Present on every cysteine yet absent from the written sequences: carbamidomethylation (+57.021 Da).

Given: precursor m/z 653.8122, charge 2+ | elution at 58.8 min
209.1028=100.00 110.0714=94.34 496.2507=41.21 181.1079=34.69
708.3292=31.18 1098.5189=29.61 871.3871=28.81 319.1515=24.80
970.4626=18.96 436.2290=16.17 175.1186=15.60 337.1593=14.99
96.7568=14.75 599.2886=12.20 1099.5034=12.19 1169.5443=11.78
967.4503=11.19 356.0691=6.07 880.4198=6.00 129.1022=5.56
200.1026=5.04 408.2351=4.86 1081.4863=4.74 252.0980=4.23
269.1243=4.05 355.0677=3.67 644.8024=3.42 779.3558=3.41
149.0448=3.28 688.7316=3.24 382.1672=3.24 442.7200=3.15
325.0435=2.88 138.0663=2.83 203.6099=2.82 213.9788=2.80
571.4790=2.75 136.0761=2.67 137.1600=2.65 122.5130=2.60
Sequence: HAQVYPDGTYR
P(correct): 0.99
PTMs: none
Monoisotopic mass: 1305.6102 Da
Backbone bonds with an ion: 6 of 10
Precursor neutral mass: 1305.610 Da
Order not shown by the fragments: H1-A2, P6-D7, G8-Y10
Fragment annotation:
mz,ion
110.07,Imm-H
136.08,Imm-Y
175.12,y1
181.11,a2
200.10,AQ internal
209.10,b2
319.15,b3-H2O
337.16,b3
408.24,a4
436.23,b4
496.25,y4
599.29,b5
644.80,p-H2O++
708.33,y6
871.39,y7
970.46,y8
1081.49,y9-NH3
1098.52,y9

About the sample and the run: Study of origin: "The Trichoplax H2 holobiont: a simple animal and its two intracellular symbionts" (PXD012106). The sample material stems from Trichoplax sp. H2. Sample conditions: material: whole animals. Proteins were subjected to digestion with trypsin. The instrument was Q Exactive, and the fragmentation method was HCD.